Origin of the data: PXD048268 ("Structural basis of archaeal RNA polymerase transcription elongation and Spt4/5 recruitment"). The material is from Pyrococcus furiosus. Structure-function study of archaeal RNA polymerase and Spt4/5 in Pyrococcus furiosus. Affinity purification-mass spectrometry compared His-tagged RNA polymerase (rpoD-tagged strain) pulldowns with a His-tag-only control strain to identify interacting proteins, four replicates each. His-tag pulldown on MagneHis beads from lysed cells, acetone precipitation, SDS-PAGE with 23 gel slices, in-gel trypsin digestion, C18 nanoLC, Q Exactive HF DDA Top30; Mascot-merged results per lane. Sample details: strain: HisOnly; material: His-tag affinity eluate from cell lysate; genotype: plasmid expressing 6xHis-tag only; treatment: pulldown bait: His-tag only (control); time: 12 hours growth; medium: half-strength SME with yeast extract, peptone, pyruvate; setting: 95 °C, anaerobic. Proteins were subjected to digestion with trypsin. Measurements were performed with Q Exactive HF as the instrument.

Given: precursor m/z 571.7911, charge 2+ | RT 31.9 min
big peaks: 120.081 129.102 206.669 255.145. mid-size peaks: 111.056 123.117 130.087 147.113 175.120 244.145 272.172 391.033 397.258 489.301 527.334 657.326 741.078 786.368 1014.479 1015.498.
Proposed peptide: KDIESFFEK
Assignment confidence: 0.99
Lower-ranked matches: none
Mods: none
Molecular formula: C53H79N11O17
Calculated mass: 1141.5655 Da
Precursor mass error: +1.8 ppm
Bond coverage: 4 of 8
From protein: Rubrerythrin (PFDSM3638_00630, A0A5C0XNS4)
Position in protein: 245-253
Species: Pyrococcus furiosus
Observed mass: 1141.568 Da
Order not shown by the fragments: D2-I3, S5-E8
Peak identities: 120.081 [imm F], 129.102 [y1-H2O], 130.087 [y1-NH3], 147.113 [y1], 657.326 [y5], 786.368 [y6], 1014.479 [y8]